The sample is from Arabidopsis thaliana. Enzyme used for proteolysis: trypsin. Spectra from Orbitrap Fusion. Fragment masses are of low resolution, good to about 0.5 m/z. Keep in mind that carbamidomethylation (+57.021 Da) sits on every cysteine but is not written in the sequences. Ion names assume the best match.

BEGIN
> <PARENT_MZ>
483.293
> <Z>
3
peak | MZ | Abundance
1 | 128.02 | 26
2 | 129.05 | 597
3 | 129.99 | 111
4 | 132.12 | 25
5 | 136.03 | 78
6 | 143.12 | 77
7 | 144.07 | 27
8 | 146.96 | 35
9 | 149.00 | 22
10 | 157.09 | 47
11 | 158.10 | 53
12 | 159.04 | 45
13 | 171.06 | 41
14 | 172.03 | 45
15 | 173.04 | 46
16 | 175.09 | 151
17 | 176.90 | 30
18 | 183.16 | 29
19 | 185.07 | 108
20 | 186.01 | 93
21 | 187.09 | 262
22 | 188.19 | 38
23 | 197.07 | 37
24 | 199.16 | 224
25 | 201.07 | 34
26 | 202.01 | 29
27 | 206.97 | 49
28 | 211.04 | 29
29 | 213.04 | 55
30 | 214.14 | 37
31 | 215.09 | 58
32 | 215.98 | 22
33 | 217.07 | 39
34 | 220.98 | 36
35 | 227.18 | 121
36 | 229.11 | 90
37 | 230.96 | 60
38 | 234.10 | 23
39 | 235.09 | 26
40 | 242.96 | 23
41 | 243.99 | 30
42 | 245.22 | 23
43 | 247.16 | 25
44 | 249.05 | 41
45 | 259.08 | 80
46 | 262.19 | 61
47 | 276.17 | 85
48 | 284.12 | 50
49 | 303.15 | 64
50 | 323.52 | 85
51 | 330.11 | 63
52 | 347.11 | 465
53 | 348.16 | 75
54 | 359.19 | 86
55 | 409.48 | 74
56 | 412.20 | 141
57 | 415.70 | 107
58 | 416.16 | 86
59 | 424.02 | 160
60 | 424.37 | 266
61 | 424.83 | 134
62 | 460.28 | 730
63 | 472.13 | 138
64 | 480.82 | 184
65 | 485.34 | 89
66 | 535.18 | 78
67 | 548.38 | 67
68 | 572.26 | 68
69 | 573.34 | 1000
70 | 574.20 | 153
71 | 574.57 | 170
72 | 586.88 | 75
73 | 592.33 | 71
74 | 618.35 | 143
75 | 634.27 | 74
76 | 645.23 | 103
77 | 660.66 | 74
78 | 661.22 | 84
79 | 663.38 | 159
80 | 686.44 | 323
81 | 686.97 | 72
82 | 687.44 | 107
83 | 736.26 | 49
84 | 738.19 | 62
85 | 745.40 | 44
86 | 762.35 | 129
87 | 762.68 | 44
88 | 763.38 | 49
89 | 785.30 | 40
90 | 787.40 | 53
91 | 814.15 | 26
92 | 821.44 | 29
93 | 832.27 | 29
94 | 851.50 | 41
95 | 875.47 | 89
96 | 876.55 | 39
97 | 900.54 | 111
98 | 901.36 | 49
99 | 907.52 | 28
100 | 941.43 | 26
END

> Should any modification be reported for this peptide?
The answer is no.

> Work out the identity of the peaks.
157.09 = y1-18; 158.10 = y1-17; 175.09 = y1; 259.08 = b2-17 or y2-17; 276.17 = y2 or b2; 347.11 = y3; 460.28 = y4; 548.38 = b5; 573.34 = y5; 574.20 = y5 iso1; 663.38 = b6; 686.44 = y6; 762.35 = b7; 875.47 = b8; 876.55 = b8 iso1; 900.54 = y8; 901.36 = y8 iso1

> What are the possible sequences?
KFSGKDVILIATR, probability 0.99

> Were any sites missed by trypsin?
2, located after K1 and K5.

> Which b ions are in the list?
b5, b6, b7 and b8.

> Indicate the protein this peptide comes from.
Small ribosomal subunit protein eS7z (RPS7A, Q9C514), residues 87 to 99.